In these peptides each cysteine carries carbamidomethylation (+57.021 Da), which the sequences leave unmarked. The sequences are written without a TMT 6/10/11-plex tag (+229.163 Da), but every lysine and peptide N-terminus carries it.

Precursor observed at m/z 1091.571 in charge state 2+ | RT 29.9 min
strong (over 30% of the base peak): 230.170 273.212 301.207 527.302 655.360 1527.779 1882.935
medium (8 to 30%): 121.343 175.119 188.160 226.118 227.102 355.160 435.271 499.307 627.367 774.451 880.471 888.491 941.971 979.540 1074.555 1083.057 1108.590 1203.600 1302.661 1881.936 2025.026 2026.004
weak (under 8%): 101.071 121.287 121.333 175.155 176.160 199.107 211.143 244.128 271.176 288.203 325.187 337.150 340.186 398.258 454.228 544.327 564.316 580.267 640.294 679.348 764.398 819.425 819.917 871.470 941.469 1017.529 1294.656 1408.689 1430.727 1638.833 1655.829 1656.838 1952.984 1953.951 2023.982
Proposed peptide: APEQPQVEGENPLEFLR, 0.99
Modifications: only the fixed ones
Elemental formula: C94[13C]4H153N24[15N]O31
Theoretical neutral mass: 2181.1269 Da
Bond coverage: 15 of 16
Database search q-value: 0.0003
Protein: UV excision repair protein RAD23 (RAD23A, A0A8V0XK64)
Protein positions: 219-235
Protein's organism: Gallus gallus
Measured neutral mass: 2181.127 Da
Order not fixed by the main ion series: P12-L13
Peak annotations: 101.071 [Q immonium], 175.119 [y1], 199.107 [int(PE-CO)], 211.143 [int(PL)], 226.118 [int(QP)], 227.102 [int(PE)], 230.170 [tag ion], 271.176 [y2-NH3], 273.212 [a1], 288.203 [y2], 301.207 [b1], 325.187 [int(PQV)], 337.150 [int(PEQ-H2O)], 340.186 [int(PLE)], 355.160 [int(PEQ)], 398.258 [b2], 435.271 [y3], 454.228 [int(PQVE)], 499.307 [a3], 527.302 [b3], 564.316 [y4], 580.267 [int(PEQPQ)], 627.367 [a4], 640.294 [int(PQVEGE)], 655.360 [b4], 764.398 [y13 2+], 774.451 [y6], 871.470 [y7-NH3], 880.471 [b6], 888.491 [y7], 941.469 [y16 2+], 941.971 [y16 2+ isotope], 979.540 [b7], 1017.529 [y8], 1074.555 [y9], 1083.057 [prec-NH3 2+], 1108.590 [b8], 1203.600 [y10], 1294.656 [b10], 1302.661 [y11], 1408.689 [b11], 1430.727 [y12], 1527.779 [y13], 1655.829 [y14], 1656.838 [y14 isotope], 1881.936 [y16], 1882.935 [y16 isotope]

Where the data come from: Sample: Gallus gallus. Sample conditions: strain: specific-pathogen-free chicken; material: bursa of Fabricius; fraction: 5. The protease here was trypsin. Instrument: Q Exactive Plus (fragmentation by HCD).